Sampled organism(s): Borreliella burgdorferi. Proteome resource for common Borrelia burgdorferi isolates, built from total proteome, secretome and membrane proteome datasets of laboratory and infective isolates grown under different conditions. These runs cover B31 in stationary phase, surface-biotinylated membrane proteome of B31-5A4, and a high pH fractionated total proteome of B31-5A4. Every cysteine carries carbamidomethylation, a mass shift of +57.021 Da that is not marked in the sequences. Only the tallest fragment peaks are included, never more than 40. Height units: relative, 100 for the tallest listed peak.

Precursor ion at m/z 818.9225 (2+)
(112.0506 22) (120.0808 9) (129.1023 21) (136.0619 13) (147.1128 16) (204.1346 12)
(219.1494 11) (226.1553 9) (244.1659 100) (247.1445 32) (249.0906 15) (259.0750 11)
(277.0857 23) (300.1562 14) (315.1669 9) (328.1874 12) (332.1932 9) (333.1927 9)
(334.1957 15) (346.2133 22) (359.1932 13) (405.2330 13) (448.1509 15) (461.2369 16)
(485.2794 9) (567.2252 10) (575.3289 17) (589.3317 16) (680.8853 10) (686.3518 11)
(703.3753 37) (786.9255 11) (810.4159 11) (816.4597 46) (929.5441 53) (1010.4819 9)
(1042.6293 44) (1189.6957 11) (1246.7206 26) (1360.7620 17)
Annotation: 147.1128 is y1, 204.1346 is y2, 332.1932 is y3, 461.2369 is y4, 589.3317 is y5, 703.3753 is y6, 816.4597 is y7, 929.5441 is y8, 1042.6293 is y9, 1189.6957 is y10, 1246.7206 is y11, 1360.7620 is y12, 680.8853 is y12++, 277.0857 is b2, 448.1509 is b4, 129.1023 is y1-H2O, 315.1669 is y3-NH3, 686.3518 is y6-NH3, 259.0750 is b2-H2O, 249.0906 is a2, 786.9255 is precursor-CH4SO++, 810.4159 is precursor-NH3++, 485.2794 is int. INKE, 120.0808 is F immonium
Assignment: M(ox)ENGFLLINKEQGK
Est. probability: 99%
Could also be: -
Modifications: oxidation on M1; Formula: C71H117N19O23S; Error: +0.9 ppm; Matched intensity: 59%